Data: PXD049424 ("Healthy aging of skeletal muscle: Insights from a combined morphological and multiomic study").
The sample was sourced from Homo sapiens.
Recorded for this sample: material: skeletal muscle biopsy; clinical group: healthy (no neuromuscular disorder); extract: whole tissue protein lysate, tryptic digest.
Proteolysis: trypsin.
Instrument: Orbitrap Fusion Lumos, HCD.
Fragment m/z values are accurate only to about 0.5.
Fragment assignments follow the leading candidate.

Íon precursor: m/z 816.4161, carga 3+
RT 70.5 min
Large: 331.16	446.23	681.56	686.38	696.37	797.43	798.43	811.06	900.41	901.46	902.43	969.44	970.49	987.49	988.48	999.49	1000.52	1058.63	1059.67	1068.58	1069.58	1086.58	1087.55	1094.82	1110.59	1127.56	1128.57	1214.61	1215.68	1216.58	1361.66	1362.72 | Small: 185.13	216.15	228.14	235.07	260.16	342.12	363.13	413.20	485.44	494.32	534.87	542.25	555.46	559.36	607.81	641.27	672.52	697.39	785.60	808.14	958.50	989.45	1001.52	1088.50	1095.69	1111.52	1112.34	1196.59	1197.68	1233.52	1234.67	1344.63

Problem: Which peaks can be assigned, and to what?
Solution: 260.16 y2, 331.16 y3, 446.23 y4, 559.36 y5, 696.37 y6, 797.43 y7, 999.49 y9, 1127.56 y10, 1214.61 y11, 607.81 y11 2+, 1361.66 y12, 681.56 y12 2+, 228.14 b2, 342.12 b3, 413.20 b4, 542.25 b5, 686.38 b7, 987.49 b10, 494.32 b10 2+, 1086.58 b11, 1233.52 b12, 1094.82 b21 2+, 1196.59 y11-H2O, 1344.63 y12-NH3, 969.44 b10-H2O, 534.87 b11-H2O 2+, 900.41 y8 or b9, 1110.59 y21 2+ or y10-NH3, 970.49 b10-H2O isotope, 988.48 b10 isotope, 1000.52 y9 isotope, 1087.55 b11 isotope, 1197.68 y11-H2O isotope, 1215.68 y11 isotope, 1234.67 b12 isotope, 1362.72 y12 isotope

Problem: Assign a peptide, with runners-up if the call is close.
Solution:
* KVNAEGSVDSVFSQVCTHLDALK (confidence 99%)